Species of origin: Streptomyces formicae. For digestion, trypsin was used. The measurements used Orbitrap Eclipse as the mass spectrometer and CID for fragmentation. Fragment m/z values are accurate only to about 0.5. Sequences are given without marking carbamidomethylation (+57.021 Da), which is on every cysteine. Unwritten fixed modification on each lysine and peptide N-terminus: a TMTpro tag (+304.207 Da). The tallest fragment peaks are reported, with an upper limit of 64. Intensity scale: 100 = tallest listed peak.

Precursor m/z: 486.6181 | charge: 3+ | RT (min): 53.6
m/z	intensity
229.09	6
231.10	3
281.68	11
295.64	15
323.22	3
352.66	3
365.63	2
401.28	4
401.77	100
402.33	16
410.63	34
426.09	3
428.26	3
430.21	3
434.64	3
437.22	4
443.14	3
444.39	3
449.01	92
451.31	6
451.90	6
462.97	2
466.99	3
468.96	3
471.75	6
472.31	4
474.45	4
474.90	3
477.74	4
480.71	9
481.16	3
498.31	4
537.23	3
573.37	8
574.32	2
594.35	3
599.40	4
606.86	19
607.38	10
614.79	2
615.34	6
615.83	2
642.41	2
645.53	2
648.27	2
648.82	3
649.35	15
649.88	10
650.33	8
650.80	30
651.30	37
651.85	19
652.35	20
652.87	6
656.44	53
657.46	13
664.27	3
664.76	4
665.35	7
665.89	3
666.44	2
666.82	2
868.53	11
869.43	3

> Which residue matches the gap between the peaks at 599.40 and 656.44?
The distance between the peaks is 57.04, which fits the residue mass of glycine (G), 57.02.

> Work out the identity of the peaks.
y2 229.09
b2(2+) 295.64
b4(2+) 401.77
b8(3+) 410.63
y4 498.31
b2-NH3 573.37
b2-NH3 iso1 574.32
y5 599.40
y6 656.44
y6 iso1 657.46
y8 868.53
y8 iso1 869.43

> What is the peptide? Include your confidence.
REPDGTLRPL
Est. probability: 99%

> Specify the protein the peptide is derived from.
Viral protein TPX (KY5_3329c, A0A291QA24), residues 850 to 859.

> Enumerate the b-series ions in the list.
b2, b4 and b8.

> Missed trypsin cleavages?
1, on the C-terminal side of R1.